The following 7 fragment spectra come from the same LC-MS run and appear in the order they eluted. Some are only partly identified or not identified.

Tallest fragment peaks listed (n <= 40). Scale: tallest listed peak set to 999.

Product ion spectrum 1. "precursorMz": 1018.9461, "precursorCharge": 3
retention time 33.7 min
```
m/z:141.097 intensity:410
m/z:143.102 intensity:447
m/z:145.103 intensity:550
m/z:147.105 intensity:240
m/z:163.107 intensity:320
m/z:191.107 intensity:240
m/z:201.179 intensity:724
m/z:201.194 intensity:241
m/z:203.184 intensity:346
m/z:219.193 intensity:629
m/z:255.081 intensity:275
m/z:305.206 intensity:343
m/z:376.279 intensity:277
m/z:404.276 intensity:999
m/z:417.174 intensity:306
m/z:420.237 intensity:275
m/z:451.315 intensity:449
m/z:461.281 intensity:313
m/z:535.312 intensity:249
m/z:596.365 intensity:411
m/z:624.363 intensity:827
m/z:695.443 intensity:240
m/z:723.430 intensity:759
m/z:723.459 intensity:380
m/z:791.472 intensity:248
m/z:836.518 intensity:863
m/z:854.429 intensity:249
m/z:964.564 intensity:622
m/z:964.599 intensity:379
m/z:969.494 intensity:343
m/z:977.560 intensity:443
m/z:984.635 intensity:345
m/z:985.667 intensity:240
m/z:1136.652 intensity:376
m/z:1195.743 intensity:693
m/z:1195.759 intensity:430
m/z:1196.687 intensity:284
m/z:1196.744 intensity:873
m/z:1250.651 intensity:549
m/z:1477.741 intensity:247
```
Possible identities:
* (+304.21)-VGYVIQGNN(+0.98)GVAGIVLPNTK(+304.21)K(+304.21) | likely
* (+304.21)-VGYVIQGNNGVAGIVLPNTK(+304.21)K(+304.21) selected as M+1 | unlikely
Protein's organism: Arachis hypogaea
Assigned peaks (best match):
```
m/z:141.097 intensity:410 annotation:none
m/z:143.102 intensity:447 annotation:none
m/z:145.103 intensity:550 annotation:none
m/z:147.105 intensity:240 annotation:none
m/z:163.107 intensity:320 annotation:none
m/z:191.107 intensity:240 annotation:none
m/z:201.179 intensity:724 annotation:none
m/z:201.194 intensity:241 annotation:none
m/z:203.184 intensity:346 annotation:none
m/z:219.193 intensity:629 annotation:none
m/z:255.081 intensity:275 annotation:none
m/z:305.206 intensity:343 annotation:none
m/z:376.279 intensity:277 annotation:a1+
m/z:404.276 intensity:999 annotation:b1+
m/z:417.174 intensity:306 annotation:none
m/z:420.237 intensity:275 annotation:none
m/z:451.315 intensity:449 annotation:y1+
m/z:461.281 intensity:313 annotation:none
m/z:535.312 intensity:249 annotation:none
m/z:596.365 intensity:411 annotation:a3+
m/z:624.363 intensity:827 annotation:b3+
m/z:695.443 intensity:240 annotation:y7-H2O++
m/z:723.430 intensity:759 annotation:b4+
m/z:723.459 intensity:380 annotation:none
m/z:791.472 intensity:248 annotation:none
m/z:836.518 intensity:863 annotation:b5+
m/z:854.429 intensity:249 annotation:none
m/z:964.564 intensity:622 annotation:b6+
m/z:964.599 intensity:379 annotation:none
m/z:969.494 intensity:343 annotation:none
m/z:977.560 intensity:443 annotation:none
m/z:984.635 intensity:345 annotation:none
m/z:985.667 intensity:240 annotation:none
m/z:1136.652 intensity:376 annotation:none
m/z:1195.743 intensity:693 annotation:none
m/z:1195.759 intensity:430 annotation:y5+
m/z:1196.687 intensity:284 annotation:none
m/z:1196.744 intensity:873 annotation:none
m/z:1250.651 intensity:549 annotation:b9+
m/z:1477.741 intensity:247 annotation:none
```

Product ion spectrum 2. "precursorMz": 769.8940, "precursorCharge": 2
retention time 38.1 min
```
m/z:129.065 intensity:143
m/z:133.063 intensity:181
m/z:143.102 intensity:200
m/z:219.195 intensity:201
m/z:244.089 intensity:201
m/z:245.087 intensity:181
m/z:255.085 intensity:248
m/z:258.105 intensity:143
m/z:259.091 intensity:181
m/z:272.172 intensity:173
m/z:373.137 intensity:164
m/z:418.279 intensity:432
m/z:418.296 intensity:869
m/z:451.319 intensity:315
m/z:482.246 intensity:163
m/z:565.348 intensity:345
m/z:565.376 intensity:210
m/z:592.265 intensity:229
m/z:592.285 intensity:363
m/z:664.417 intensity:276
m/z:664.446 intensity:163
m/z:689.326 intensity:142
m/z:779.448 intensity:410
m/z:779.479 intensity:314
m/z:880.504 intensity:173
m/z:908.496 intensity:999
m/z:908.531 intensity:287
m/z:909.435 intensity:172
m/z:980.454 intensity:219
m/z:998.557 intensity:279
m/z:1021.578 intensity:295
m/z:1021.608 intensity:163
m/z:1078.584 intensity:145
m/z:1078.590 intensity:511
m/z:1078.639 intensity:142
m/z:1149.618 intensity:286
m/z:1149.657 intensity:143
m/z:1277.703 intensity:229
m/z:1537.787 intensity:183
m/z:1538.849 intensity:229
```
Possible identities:
* (+304.21)-IFVDELGAQEN | confident
Precursor mass error: -12.8 ppm | Protein's organism: Arachis hypogaea
Assigned peaks:
```
m/z:129.065 intensity:143 annotation:GA internal
m/z:133.063 intensity:181 annotation:y1+
m/z:143.102 intensity:200 annotation:none
m/z:219.195 intensity:201 annotation:none
m/z:244.089 intensity:201 annotation:y2-H2O+
m/z:245.087 intensity:181 annotation:none
m/z:255.085 intensity:248 annotation:none
m/z:258.105 intensity:143 annotation:none
m/z:259.091 intensity:181 annotation:none
m/z:272.172 intensity:173 annotation:none
m/z:373.137 intensity:164 annotation:y3-NH3+
m/z:418.279 intensity:432 annotation:none
m/z:418.296 intensity:869 annotation:b1+
m/z:451.319 intensity:315 annotation:none
m/z:482.246 intensity:163 annotation:none
m/z:565.348 intensity:345 annotation:none
m/z:565.376 intensity:210 annotation:b2+
m/z:592.265 intensity:229 annotation:none
m/z:592.285 intensity:363 annotation:none
m/z:664.417 intensity:276 annotation:none
m/z:664.446 intensity:163 annotation:b3+
m/z:689.326 intensity:142 annotation:none
m/z:779.448 intensity:410 annotation:b4+
m/z:779.479 intensity:314 annotation:none
m/z:880.504 intensity:173 annotation:a5+
m/z:908.496 intensity:999 annotation:b5+
m/z:908.531 intensity:287 annotation:none
m/z:909.435 intensity:172 annotation:none
m/z:980.454 intensity:219 annotation:none
m/z:998.557 intensity:279 annotation:none
m/z:1021.578 intensity:295 annotation:b6+
m/z:1021.608 intensity:163 annotation:none
m/z:1078.584 intensity:145 annotation:none
m/z:1078.590 intensity:511 annotation:b7+
m/z:1078.639 intensity:142 annotation:none
m/z:1149.618 intensity:286 annotation:none
m/z:1149.657 intensity:143 annotation:b8+
m/z:1277.703 intensity:229 annotation:b9+
m/z:1537.787 intensity:183 annotation:none
m/z:1538.849 intensity:229 annotation:none
```

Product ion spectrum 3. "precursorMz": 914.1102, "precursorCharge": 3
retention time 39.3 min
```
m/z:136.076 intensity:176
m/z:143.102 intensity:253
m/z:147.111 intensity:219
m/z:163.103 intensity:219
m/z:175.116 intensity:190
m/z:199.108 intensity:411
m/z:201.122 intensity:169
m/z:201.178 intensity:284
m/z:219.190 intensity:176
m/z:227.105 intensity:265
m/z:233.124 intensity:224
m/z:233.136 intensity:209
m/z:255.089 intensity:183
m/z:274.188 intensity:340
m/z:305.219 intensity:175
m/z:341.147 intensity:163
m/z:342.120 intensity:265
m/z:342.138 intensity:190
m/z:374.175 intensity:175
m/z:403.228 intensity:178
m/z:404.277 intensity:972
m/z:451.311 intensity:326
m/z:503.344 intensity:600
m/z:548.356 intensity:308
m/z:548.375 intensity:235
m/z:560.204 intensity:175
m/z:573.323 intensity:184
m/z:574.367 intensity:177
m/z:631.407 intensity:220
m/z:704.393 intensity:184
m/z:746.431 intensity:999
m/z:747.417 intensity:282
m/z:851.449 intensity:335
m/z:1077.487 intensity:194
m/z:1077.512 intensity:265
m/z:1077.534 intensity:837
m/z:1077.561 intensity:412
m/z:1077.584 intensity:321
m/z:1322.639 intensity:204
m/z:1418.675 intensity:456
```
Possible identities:
* (+304.21)-VVAGDPYNSDPEDPEFMGIEVR | likely
* (+304.21)-VVAGDPYNSDPQDPEFMGIEVR selected as M+1 | unlikely
More than one peptide fits the precursor and some of the fragments.
Assigned peaks (best match):
```
m/z:136.076 intensity:176 annotation:Imm-Y
m/z:143.102 intensity:253 annotation:none
m/z:147.111 intensity:219 annotation:none
m/z:163.103 intensity:219 annotation:none
m/z:175.116 intensity:190 annotation:y1+
m/z:199.108 intensity:411 annotation:none
m/z:201.122 intensity:169 annotation:none
m/z:201.178 intensity:284 annotation:none
m/z:219.190 intensity:176 annotation:none
m/z:227.105 intensity:265 annotation:none
m/z:233.124 intensity:224 annotation:none
m/z:233.136 intensity:209 annotation:none
m/z:255.089 intensity:183 annotation:none
m/z:274.188 intensity:340 annotation:y2+
m/z:305.219 intensity:175 annotation:none
m/z:341.147 intensity:163 annotation:AGDP internal
m/z:342.120 intensity:265 annotation:none
m/z:342.138 intensity:190 annotation:none
m/z:374.175 intensity:175 annotation:none
m/z:403.228 intensity:178 annotation:y3+
m/z:404.277 intensity:972 annotation:b1+
m/z:451.311 intensity:326 annotation:none
m/z:503.344 intensity:600 annotation:b2+
m/z:548.356 intensity:308 annotation:none
m/z:548.375 intensity:235 annotation:none
m/z:560.204 intensity:175 annotation:none
m/z:573.323 intensity:184 annotation:y5+
m/z:574.367 intensity:177 annotation:none
m/z:631.407 intensity:220 annotation:b4+
m/z:704.393 intensity:184 annotation:none
m/z:746.431 intensity:999 annotation:b5+
m/z:747.417 intensity:282 annotation:none
m/z:851.449 intensity:335 annotation:y7+
m/z:1077.487 intensity:194 annotation:none
m/z:1077.512 intensity:265 annotation:none
m/z:1077.534 intensity:837 annotation:y9+
m/z:1077.561 intensity:412 annotation:none
m/z:1077.584 intensity:321 annotation:none
m/z:1322.639 intensity:204 annotation:b10+
m/z:1418.675 intensity:456 annotation:y12+
```

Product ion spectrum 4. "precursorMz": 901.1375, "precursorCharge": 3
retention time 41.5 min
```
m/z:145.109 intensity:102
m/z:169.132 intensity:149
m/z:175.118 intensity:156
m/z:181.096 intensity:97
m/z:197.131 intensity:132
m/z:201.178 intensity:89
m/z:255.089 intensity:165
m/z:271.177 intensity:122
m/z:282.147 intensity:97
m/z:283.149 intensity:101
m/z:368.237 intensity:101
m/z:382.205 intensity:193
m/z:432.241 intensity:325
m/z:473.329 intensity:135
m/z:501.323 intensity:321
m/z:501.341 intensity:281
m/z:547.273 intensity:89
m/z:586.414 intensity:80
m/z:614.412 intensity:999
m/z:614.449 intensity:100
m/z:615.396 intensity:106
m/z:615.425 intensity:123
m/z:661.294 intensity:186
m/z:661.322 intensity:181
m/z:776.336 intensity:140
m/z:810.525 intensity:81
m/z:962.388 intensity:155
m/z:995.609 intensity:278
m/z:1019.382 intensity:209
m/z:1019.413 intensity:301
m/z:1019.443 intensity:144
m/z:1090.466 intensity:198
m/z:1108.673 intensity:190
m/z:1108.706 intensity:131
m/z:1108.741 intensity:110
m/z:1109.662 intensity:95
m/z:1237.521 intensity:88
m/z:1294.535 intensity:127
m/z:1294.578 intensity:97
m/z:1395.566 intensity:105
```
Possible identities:
* (+304.21)-PVLPVGQLPTTGFAGGEDNDAWR | confident
Precursor mass error: +3.4 ppm
Assigned peaks:
```
m/z:145.109 intensity:102 annotation:none
m/z:169.132 intensity:149 annotation:none
m/z:175.118 intensity:156 annotation:y1+
m/z:181.096 intensity:97 annotation:none
m/z:197.131 intensity:132 annotation:none
m/z:201.178 intensity:89 annotation:none
m/z:255.089 intensity:165 annotation:none
m/z:271.177 intensity:122 annotation:none
m/z:282.147 intensity:97 annotation:none
m/z:283.149 intensity:101 annotation:none
m/z:368.237 intensity:101 annotation:none
m/z:382.205 intensity:193 annotation:PVGQ internal
m/z:432.241 intensity:325 annotation:y3+
m/z:473.329 intensity:135 annotation:none
m/z:501.323 intensity:321 annotation:none
m/z:501.341 intensity:281 annotation:b2+
m/z:547.273 intensity:89 annotation:y4+
m/z:586.414 intensity:80 annotation:a3+
m/z:614.412 intensity:999 annotation:b3+
m/z:614.449 intensity:100 annotation:none
m/z:615.396 intensity:106 annotation:none
m/z:615.425 intensity:123 annotation:none
m/z:661.294 intensity:186 annotation:y5+
m/z:661.322 intensity:181 annotation:none
m/z:776.336 intensity:140 annotation:y6+
m/z:810.525 intensity:81 annotation:b5+
m/z:962.388 intensity:155 annotation:y8+
m/z:995.609 intensity:278 annotation:b7+
m/z:1019.382 intensity:209 annotation:none
m/z:1019.413 intensity:301 annotation:y9+
m/z:1019.443 intensity:144 annotation:none
m/z:1090.466 intensity:198 annotation:y10+
m/z:1108.673 intensity:190 annotation:none
m/z:1108.706 intensity:131 annotation:b8+
m/z:1108.741 intensity:110 annotation:none
m/z:1109.662 intensity:95 annotation:none
m/z:1237.521 intensity:88 annotation:y11+
m/z:1294.535 intensity:127 annotation:y12+
m/z:1294.578 intensity:97 annotation:none
m/z:1395.566 intensity:105 annotation:y13+
```

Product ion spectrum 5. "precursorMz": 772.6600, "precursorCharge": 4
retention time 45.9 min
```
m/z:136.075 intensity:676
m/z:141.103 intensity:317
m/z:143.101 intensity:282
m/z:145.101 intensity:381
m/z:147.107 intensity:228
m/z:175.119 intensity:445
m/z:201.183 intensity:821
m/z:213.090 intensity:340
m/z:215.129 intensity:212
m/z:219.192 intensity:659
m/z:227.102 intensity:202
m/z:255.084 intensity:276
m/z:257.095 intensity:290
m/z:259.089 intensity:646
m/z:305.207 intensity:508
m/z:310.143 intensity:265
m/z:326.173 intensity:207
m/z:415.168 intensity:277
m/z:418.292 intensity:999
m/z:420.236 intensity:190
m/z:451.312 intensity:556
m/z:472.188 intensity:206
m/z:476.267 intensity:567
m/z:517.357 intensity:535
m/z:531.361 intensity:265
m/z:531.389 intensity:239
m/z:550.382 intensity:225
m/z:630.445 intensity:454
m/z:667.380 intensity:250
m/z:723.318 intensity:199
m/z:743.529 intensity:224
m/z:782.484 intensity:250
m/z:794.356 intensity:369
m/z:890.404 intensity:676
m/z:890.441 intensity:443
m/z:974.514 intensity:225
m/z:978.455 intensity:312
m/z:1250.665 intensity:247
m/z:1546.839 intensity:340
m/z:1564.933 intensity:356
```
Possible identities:
* (+304.21)-IVLISGK(+304.21)EDPETAFSPAMDAVMR selected as M+2 | probable
Protein's organism: Arachis hypogaea
Assigned peaks:
```
m/z:136.075 intensity:676 annotation:none
m/z:141.103 intensity:317 annotation:none
m/z:143.101 intensity:282 annotation:none
m/z:145.101 intensity:381 annotation:none
m/z:147.107 intensity:228 annotation:none
m/z:175.119 intensity:445 annotation:y1+
m/z:201.183 intensity:821 annotation:none
m/z:213.090 intensity:340 annotation:none
m/z:215.129 intensity:212 annotation:none
m/z:219.192 intensity:659 annotation:none
m/z:227.102 intensity:202 annotation:none
m/z:255.084 intensity:276 annotation:none
m/z:257.095 intensity:290 annotation:none
m/z:259.089 intensity:646 annotation:none
m/z:305.207 intensity:508 annotation:none
m/z:310.143 intensity:265 annotation:none
m/z:326.173 intensity:207 annotation:none
m/z:415.168 intensity:277 annotation:none
m/z:418.292 intensity:999 annotation:b1+
m/z:420.236 intensity:190 annotation:none
m/z:451.312 intensity:556 annotation:none
m/z:472.188 intensity:206 annotation:none
m/z:476.267 intensity:567 annotation:y4+
m/z:517.357 intensity:535 annotation:b2+
m/z:531.361 intensity:265 annotation:none
m/z:531.389 intensity:239 annotation:none
m/z:550.382 intensity:225 annotation:none
m/z:630.445 intensity:454 annotation:b3+
m/z:667.380 intensity:250 annotation:none
m/z:723.318 intensity:199 annotation:none
m/z:743.529 intensity:224 annotation:b4+
m/z:782.484 intensity:250 annotation:b9++
m/z:794.356 intensity:369 annotation:none
m/z:890.404 intensity:676 annotation:y8+
m/z:890.441 intensity:443 annotation:none
m/z:974.514 intensity:225 annotation:none
m/z:978.455 intensity:312 annotation:none
m/z:1250.665 intensity:247 annotation:none
m/z:1546.839 intensity:340 annotation:none
m/z:1564.933 intensity:356 annotation:none
```

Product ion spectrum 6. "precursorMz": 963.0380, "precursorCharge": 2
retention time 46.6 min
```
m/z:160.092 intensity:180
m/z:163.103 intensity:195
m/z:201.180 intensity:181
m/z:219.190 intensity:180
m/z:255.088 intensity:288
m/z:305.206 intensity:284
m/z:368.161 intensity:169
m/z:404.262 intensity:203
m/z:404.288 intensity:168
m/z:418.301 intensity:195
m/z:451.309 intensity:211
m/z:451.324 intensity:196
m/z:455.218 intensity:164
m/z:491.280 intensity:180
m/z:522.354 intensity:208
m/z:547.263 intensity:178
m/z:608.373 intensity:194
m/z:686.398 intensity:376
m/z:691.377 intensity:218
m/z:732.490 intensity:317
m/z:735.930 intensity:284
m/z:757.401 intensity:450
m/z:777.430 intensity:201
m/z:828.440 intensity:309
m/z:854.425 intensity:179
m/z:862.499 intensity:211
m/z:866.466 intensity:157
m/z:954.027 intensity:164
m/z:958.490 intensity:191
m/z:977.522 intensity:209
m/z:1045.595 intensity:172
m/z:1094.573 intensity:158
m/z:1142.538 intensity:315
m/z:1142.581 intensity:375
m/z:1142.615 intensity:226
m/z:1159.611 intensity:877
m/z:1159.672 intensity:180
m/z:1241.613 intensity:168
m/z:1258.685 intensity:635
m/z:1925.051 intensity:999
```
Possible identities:
* (+304.21)-RDDQILNVLVTYTA | possible
Assigned peaks:
```
m/z:160.092 intensity:180 annotation:none
m/z:163.103 intensity:195 annotation:none
m/z:201.180 intensity:181 annotation:none
m/z:219.190 intensity:180 annotation:none
m/z:255.088 intensity:288 annotation:none
m/z:305.206 intensity:284 annotation:none
m/z:368.161 intensity:169 annotation:none
m/z:404.262 intensity:203 annotation:none
m/z:404.288 intensity:168 annotation:none
m/z:418.301 intensity:195 annotation:none
m/z:451.309 intensity:211 annotation:none
m/z:451.324 intensity:196 annotation:none
m/z:455.218 intensity:164 annotation:y4+
m/z:491.280 intensity:180 annotation:none
m/z:522.354 intensity:208 annotation:none
m/z:547.263 intensity:178 annotation:none
m/z:608.373 intensity:194 annotation:none
m/z:686.398 intensity:376 annotation:b9++
m/z:691.377 intensity:218 annotation:b3+
m/z:732.490 intensity:317 annotation:none
m/z:735.930 intensity:284 annotation:b10++
m/z:757.401 intensity:450 annotation:none
m/z:777.430 intensity:201 annotation:none
m/z:828.440 intensity:309 annotation:none
m/z:854.425 intensity:179 annotation:none
m/z:862.499 intensity:211 annotation:none
m/z:866.466 intensity:157 annotation:none
m/z:954.027 intensity:164 annotation:p-H2O++
m/z:958.490 intensity:191 annotation:none
m/z:977.522 intensity:209 annotation:none
m/z:1045.595 intensity:172 annotation:b6+
m/z:1094.573 intensity:158 annotation:none
m/z:1142.538 intensity:315 annotation:none
m/z:1142.581 intensity:375 annotation:none
m/z:1142.615 intensity:226 annotation:b7-NH3+
m/z:1159.611 intensity:877 annotation:none
m/z:1159.672 intensity:180 annotation:none
m/z:1241.613 intensity:168 annotation:none
m/z:1258.685 intensity:635 annotation:b8+
m/z:1925.051 intensity:999 annotation:none
```

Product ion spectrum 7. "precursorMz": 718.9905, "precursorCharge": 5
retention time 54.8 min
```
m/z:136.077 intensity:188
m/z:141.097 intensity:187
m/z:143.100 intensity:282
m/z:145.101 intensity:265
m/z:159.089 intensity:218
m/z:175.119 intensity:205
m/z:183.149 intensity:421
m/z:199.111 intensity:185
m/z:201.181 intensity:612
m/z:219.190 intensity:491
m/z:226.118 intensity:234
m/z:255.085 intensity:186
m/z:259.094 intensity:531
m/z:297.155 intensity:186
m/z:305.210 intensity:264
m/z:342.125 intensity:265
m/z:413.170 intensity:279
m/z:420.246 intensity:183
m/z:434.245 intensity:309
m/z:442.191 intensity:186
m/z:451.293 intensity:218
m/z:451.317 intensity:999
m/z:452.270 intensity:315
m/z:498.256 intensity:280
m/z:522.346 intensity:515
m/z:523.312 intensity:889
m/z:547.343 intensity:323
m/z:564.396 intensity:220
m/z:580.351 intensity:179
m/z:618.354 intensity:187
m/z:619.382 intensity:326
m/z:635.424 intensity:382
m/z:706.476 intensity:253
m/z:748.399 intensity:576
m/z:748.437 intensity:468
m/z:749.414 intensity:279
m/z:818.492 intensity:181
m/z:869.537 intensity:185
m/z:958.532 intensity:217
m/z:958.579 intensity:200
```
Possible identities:
* (+304.21)-FAPQPIPEDALLTGPLEPTNEWYAIAK(+304.21) selected as M+1 | possible
* (+304.21)-FAPQPIPEDALLTGPLEPTN(+0.98)EWYAIAK(+304.21) | unlikely
A deamidated peptide is hard to tell from a heavier isotope of the unmodified one.
Assigned peaks (best match):
```
m/z:136.077 intensity:188 annotation:Imm-Y
m/z:141.097 intensity:187 annotation:none
m/z:143.100 intensity:282 annotation:none
m/z:145.101 intensity:265 annotation:none
m/z:159.089 intensity:218 annotation:Imm-W
m/z:175.119 intensity:205 annotation:none
m/z:183.149 intensity:421 annotation:none
m/z:199.111 intensity:185 annotation:none
m/z:201.181 intensity:612 annotation:none
m/z:219.190 intensity:491 annotation:none
m/z:226.118 intensity:234 annotation:none
m/z:255.085 intensity:186 annotation:none
m/z:259.094 intensity:531 annotation:none
m/z:297.155 intensity:186 annotation:APQ internal
m/z:305.210 intensity:264 annotation:whole tag
m/z:342.125 intensity:265 annotation:none
m/z:413.170 intensity:279 annotation:none
m/z:420.246 intensity:183 annotation:none
m/z:434.245 intensity:309 annotation:none
m/z:442.191 intensity:186 annotation:EPTN internal
m/z:451.293 intensity:218 annotation:none
m/z:451.317 intensity:999 annotation:y1+
m/z:452.270 intensity:315 annotation:none
m/z:498.256 intensity:280 annotation:none
m/z:522.346 intensity:515 annotation:y2+
m/z:523.312 intensity:889 annotation:b2+
m/z:547.343 intensity:323 annotation:none
m/z:564.396 intensity:220 annotation:none
m/z:580.351 intensity:179 annotation:none
m/z:618.354 intensity:187 annotation:none
m/z:619.382 intensity:326 annotation:none
m/z:635.424 intensity:382 annotation:none
m/z:706.476 intensity:253 annotation:y4+
m/z:748.399 intensity:576 annotation:none
m/z:748.437 intensity:468 annotation:b4+
m/z:749.414 intensity:279 annotation:none
m/z:818.492 intensity:181 annotation:none
m/z:869.537 intensity:185 annotation:y5+
m/z:958.532 intensity:217 annotation:none
m/z:958.579 intensity:200 annotation:b6+
```

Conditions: The sample was prepared from Arachis hypogaea. Experimental condition: run type: fraction series; material: shell; extract: high-pH reversed-phase peptide fraction; itraq channels: mixed treatment conditions. Digestion of the proteins employed trypsin. The measurements were made on TripleTOF 5600.